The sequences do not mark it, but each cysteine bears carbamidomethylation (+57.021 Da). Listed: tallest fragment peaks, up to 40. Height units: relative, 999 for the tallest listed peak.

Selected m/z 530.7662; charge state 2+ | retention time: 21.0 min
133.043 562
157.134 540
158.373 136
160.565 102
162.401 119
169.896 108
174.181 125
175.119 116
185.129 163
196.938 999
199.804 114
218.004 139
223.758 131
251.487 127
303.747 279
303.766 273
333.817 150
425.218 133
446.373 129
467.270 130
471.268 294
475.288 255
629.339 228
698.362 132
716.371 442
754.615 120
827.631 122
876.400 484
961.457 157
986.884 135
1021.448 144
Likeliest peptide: ALCSGTPAQR, probability 0.99
Explained intensity: 42%
Bonds covered: 5 of 9
Protein: Thymidine phosphorylase (TYMP, A0A9L0T2D6)
Location: 362-371
Precursor neutral mass: 1059.518 Da
Assigned peaks: imm(C(cam)) = 133.043, a2 = 157.134, y8 = 876.400, y7 = 716.371, y4 = 471.268, y6 = 629.339, b2 = 185.129, y7-H2O = 698.362, y1 = 175.119

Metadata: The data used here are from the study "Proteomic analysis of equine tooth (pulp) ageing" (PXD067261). This one is from Equus caballus. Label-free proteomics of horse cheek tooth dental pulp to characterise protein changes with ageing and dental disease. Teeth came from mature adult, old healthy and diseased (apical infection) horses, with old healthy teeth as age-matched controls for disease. Recorded for this sample: material: dental pulp of cheek tooth; extract: guanidine hydrochloride extract. Digested with trypsin. Instrument = Q Exactive HF.